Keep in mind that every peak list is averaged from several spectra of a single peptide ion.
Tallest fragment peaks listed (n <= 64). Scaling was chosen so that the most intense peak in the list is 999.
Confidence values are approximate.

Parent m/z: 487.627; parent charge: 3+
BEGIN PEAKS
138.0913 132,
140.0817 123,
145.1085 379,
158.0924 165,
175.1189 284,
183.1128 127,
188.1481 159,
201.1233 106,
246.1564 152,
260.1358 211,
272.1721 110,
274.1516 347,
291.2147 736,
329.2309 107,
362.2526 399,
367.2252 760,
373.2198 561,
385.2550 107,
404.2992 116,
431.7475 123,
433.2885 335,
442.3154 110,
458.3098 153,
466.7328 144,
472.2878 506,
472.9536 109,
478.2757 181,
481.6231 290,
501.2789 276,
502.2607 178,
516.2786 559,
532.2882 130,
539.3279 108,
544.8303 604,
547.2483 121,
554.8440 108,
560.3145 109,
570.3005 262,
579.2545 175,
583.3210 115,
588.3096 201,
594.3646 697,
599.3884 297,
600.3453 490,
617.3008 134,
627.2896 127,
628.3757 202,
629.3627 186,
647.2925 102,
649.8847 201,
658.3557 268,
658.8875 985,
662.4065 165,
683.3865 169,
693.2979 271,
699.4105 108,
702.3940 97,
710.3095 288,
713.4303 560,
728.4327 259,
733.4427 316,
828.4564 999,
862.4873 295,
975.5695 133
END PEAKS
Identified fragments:
- y(1) +R, 175.1189
- y(4) +NTK[iTRAQ4plex], 662.4065
- y(5) +A, 733.4427
- y(5)²⁺, 367.2252
- y(6) +E, 862.4873
- y(6)²⁺, 431.7475
- y(7) +L, 975.5695
- y(8)²⁺ +L, 544.8303
- y(9)²⁺ +V, 594.3646
- b(1) +[iTRAQ4plex]-E, 274.1516
- b(2) +V, 373.2198
- b(4) +LL, 599.3884
- b(5) +E, 728.4327
- y(1)-NH3, 158.0924
- a(1), 246.1564
- a(3), 458.3098
- parent-H2O³⁺, 481.6231
- cleaved tag, 145.1085
Best hit: [iTRAQ4plex]-EVLLEANTK[iTRAQ4plex]R
How sure: 99%
Modifications: an iTRAQ 4-plex tag on the N-terminus and an iTRAQ 4-plex tag on K9; Calculated mass: 1459.8602 Da; Explained intensity: 35%; Bonds covered: 7 of 9

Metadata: Derived from Plasmodium falciparum. Fragmented by HCD.